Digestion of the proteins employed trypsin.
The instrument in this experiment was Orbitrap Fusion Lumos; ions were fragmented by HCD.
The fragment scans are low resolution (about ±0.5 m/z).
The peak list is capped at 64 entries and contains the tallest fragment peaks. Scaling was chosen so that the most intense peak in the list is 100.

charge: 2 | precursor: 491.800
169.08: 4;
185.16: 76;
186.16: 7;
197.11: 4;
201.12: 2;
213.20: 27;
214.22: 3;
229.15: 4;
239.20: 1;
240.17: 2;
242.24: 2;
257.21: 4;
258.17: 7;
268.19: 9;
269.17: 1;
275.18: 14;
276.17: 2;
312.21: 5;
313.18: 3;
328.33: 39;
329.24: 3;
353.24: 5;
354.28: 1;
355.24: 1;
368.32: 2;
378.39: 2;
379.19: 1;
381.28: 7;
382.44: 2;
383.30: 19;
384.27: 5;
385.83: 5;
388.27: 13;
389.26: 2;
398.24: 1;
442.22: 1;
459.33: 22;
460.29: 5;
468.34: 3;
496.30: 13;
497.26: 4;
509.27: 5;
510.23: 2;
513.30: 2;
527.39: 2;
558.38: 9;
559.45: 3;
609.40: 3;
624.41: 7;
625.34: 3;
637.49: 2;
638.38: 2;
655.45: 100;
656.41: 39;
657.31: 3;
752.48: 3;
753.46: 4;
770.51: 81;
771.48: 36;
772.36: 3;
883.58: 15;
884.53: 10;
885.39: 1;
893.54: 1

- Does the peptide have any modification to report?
  Nope.

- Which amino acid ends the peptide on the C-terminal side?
  K = lysine.

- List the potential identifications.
  VLDPVAIQK, secure

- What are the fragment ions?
  185.16 a2, 213.20 b2, 257.21 y2-H2O, 258.17 y2-NH3, 275.18 y2, 328.33 y6^2+ or b3, 385.83 y7^2+, 388.27 y3, 389.26 y3 iso1, 459.33 y4, 460.29 y4 iso1, 496.30 a5, 558.38 y5, 559.45 y5 iso1, 638.38 y6-NH3, 655.45 y6, 656.41 y6 iso1, 752.48 y7-H2O, 753.46 y7-NH3, 770.51 y7, 771.48 y7 iso1, 883.58 y8, 884.53 y8 iso1

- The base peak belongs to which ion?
  The ion y6 accounts for m/z 655.45: the last 6 residues (PVAIQK), charge 1+.

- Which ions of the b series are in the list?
  b2.

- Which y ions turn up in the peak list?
  y2, y3, y4, y5, y6, y7 and y8.